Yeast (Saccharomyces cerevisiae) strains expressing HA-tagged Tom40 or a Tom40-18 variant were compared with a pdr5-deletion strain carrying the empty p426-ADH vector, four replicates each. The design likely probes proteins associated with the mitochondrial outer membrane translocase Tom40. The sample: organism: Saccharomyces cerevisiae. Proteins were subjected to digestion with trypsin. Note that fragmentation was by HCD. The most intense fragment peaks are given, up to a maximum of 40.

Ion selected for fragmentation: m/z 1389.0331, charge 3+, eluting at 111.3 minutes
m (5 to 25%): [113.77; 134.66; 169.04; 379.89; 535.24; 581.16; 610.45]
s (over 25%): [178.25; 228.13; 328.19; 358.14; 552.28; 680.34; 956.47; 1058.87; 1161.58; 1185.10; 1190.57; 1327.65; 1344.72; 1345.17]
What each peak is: 552.28 y4; 680.34 y5 +Q; 956.47 y7 +YL; 1190.57 y9 +AY; 1327.65 y10 +H; 1161.58 y19++; 328.19 b3 +LDV; 535.24 y4-NH3; 228.13 VQ internal
Rank 1: LDVVQTYNQDTVTGPLVPLVAIDAWEHAYYLQYQNK
Confidence: about even